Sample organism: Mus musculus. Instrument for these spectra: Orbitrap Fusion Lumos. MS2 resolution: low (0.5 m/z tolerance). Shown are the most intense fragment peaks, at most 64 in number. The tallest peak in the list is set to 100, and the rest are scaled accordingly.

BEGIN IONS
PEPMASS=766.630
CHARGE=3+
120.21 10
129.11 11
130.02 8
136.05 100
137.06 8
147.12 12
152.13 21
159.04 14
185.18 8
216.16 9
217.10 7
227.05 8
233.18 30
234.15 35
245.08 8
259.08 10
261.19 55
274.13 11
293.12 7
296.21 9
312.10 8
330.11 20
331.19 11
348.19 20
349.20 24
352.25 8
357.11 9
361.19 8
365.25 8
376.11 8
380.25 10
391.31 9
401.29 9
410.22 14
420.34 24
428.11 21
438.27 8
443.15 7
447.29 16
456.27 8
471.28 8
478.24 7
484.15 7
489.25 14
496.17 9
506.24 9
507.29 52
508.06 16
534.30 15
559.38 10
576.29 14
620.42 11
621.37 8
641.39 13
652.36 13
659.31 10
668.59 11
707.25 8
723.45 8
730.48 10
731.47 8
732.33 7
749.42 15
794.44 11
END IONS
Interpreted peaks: none made
Suggested sequence: no peptide assigned